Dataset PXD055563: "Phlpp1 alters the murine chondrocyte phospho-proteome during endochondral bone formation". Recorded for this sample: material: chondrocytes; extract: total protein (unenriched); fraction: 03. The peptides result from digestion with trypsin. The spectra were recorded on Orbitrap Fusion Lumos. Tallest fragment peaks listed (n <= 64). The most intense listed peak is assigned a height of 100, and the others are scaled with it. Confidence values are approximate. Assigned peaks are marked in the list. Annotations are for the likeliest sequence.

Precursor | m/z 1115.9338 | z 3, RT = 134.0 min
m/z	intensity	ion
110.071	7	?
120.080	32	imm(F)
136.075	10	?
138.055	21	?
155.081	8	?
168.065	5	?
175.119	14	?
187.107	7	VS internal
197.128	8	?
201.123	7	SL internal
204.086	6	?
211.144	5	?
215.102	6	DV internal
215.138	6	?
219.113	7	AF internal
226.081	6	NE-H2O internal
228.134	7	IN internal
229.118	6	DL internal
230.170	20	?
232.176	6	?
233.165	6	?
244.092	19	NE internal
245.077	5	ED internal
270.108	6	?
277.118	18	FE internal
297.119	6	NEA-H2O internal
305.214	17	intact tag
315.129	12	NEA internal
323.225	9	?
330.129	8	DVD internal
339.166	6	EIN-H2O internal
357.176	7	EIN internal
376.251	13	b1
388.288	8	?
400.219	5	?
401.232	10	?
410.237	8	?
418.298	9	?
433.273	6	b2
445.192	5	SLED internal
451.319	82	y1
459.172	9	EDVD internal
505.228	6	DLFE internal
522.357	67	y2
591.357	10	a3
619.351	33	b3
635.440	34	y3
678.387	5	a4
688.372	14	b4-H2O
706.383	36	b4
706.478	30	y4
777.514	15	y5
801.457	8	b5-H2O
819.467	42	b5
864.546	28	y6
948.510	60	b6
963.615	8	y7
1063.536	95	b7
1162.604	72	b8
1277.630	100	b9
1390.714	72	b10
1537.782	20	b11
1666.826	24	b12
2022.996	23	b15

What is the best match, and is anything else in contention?
(tmtpro)-AGWSLEDVDLFEINEAFAAVSAAIAK(tmtpro) 0.99

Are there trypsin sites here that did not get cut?
There are none.

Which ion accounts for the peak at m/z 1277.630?
m/z 1277.630 is assigned as b9, that is, the first 9 residues (AGWSLEDVD), charge 1+.